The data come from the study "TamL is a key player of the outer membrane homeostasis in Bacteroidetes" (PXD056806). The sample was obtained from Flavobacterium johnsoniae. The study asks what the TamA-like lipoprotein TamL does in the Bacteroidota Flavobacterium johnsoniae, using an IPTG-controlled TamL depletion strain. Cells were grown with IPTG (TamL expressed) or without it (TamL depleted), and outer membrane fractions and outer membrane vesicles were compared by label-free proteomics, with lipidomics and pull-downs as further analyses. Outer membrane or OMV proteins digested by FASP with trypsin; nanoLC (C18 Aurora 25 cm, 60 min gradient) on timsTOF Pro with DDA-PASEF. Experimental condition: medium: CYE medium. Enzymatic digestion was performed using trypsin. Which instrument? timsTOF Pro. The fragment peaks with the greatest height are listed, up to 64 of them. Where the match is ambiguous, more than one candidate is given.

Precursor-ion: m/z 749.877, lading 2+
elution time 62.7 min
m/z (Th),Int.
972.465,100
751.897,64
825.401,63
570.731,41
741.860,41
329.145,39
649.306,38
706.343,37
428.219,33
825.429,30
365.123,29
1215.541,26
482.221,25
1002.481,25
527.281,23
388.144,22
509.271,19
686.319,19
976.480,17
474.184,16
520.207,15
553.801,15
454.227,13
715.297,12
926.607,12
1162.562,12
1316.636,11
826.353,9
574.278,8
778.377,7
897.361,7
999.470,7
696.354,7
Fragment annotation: y6 = 696.35; y7 = 825.40; y8 = 972.47; y10 = 1215.54; b5 = 527.28; y11-NH3²⁺ = 649.31; b5-H2O = 509.27
Assignment: ALVNEFEYDGTIK 0.90
PTMs: none | Molecular formula: C68H103N15O23 | Calculated mass: 1497.7351 Da | Bonds covered: 4 of 12 | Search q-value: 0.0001 | Protein: Probable ATP-binding protein YbiT (Fjoh_1860, A5FIR9) | Organism: Flavobacterium johnsoniae | Measured neutral mass: 1497.739 Da | Order not shown by the fragments: A1-V3, N4-E5, Y8-K13